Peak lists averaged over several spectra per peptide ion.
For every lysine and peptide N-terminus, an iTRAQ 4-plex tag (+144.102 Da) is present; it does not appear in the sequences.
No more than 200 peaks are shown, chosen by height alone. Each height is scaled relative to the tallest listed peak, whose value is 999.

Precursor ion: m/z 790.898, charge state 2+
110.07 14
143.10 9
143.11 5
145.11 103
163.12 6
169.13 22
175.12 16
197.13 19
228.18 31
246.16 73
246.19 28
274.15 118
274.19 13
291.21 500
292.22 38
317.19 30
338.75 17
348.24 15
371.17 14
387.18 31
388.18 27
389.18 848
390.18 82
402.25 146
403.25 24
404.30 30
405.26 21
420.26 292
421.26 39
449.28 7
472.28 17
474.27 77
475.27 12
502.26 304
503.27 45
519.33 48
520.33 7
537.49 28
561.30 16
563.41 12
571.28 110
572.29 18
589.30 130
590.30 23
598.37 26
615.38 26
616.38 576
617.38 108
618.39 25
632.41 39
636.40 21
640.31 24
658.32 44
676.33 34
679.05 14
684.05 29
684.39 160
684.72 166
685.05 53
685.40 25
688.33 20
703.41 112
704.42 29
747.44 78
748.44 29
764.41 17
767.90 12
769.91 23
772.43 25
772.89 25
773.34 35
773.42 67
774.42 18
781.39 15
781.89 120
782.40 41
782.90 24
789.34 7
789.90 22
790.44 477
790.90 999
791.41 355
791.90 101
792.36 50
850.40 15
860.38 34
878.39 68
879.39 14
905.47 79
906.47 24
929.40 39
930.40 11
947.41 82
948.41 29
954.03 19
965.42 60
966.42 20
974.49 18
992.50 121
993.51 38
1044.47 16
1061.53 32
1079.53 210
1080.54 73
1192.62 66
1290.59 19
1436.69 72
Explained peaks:
790.90: precursor++
389.18: b2+
616.38: y4+
291.21: y1+
791.41: precursor++ 13C
502.26: b3+
420.26: y2+
1079.53: y9+
402.25: y2-H2O+
589.30: b4+
992.50: y8+
781.89: precursor-H2O++
274.15: b1+
703.41: y5+
571.28: b4-H2O+
617.38: y4+ 13C
145.11: intact tag
791.90: precursor++ 13C2
947.41: b8-H2O+
390.18: b2+ 13C
905.47: y7+
474.27: a3+
246.16: a1+
1080.54: y9+ 13C
878.39: b7+
773.42: y6-NH3+
1192.62: y10+
965.42: b8+
519.33: y3+
503.27: b3+ 13C
658.32: b5-H2O+
782.40: precursor-H2O++ 13C
421.26: y2+ 13C
993.51: y8+ 13C
292.22: y1+ 13C
773.34: b6-H2O+
676.33: b5+
860.38: b7-H2O+
1061.53: y9-H2O+
704.42: y5+ 13C
948.41: b8-H2O+ 13C
598.37: y4-H2O+
618.39: y4+ 13C2
772.43: y6-H2O+
782.90: precursor-H2O++ 13C2
906.47: y7+ 13C
403.25: y2-H2O+ 13C
590.30: b4+ 13C
169.13: internal PV-CO
966.42: b8+ 13C
197.13: internal PV
1290.59: b11+
572.29: b4-H2O+ 13C
774.42: y6-NH3+ 13C
974.49: y8-H2O+
561.30: a4+
1044.47: b9-H2O+
850.40: a7+
879.39: b7+ 13C
371.17: b2-H2O+
274.19: y1-NH3+
475.27: a3+ 13C
520.33: y3+ 13C
Top hit: EDISSDSSPVEK
Certainty: very high, 99%
Other candidates: none found
PTMs: only the fixed ones; Elemental formula: C60[13C]6H109N15[15N]2O27; Calculated mass: 1579.7821 Da; Intensity explained: 79%; Backbone bonds with an ion: 10 of 11

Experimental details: Material from Plasmodium falciparum was analysed. Note that fragmentation was by HCD.